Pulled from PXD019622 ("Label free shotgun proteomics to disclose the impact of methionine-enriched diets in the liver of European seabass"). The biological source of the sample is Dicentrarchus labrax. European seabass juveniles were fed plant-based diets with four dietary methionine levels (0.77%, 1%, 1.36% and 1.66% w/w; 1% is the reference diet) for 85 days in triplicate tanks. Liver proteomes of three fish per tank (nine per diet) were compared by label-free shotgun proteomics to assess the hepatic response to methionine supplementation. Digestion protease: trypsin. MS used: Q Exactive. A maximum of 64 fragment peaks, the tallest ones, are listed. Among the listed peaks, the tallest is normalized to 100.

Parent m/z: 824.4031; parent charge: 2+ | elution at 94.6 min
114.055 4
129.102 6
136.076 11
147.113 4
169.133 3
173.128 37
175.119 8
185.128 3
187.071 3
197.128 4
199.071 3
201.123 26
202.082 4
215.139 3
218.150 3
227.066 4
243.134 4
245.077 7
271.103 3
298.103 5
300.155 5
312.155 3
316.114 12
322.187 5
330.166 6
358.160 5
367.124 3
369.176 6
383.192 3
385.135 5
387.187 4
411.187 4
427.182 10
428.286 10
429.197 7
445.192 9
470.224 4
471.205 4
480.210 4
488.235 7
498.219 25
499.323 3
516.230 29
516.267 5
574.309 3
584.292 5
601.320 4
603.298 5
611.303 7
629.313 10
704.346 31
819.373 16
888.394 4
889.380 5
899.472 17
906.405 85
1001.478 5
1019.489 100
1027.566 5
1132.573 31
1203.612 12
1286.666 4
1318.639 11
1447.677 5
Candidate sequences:
* SLEDAIISDTSGHFR, probability 0.99
Mods: none
Molecular formula: C70H110N20O26
Precursor error: +1.0 ppm
Cleavages seen: 12 of 14
Observed mass: 1646.792 Da
Stretches of unproven order: S1-L2, G12-H13
Peak assignments: 173.128 = a2, 175.119 = y1, 185.128 = int. AI, 187.071 = int. DA, 201.123 = b2, 215.139 = int. LE-CO, 227.066 = int. ED-H2O, 243.134 = int. LE, 245.077 = int. ED, 298.103 = int. EDA-H2O, 300.155 = int. DAI, 312.155 = b3-H2O, 316.114 = int. EDA, 322.187 = y2, 330.166 = b3, 358.160 = int. LED, 427.182 = b4-H2O, 429.197 = int. LEDA, 445.192 = b4, 488.235 = a5, 498.219 = b5-H2O, 516.230 = b5, 516.267 = y4, 601.320 = a6, 603.298 = y5, 611.303 = b6-H2O, 629.313 = b6, 704.346 = y6, 819.373 = y7, 888.394 = y8-H2O, 889.380 = y8-NH3, 906.405 = y8, 1001.478 = y9-H2O, 1019.489 = y9, 1132.573 = y10, 1203.612 = y11, 1318.639 = y12, 1447.677 = y13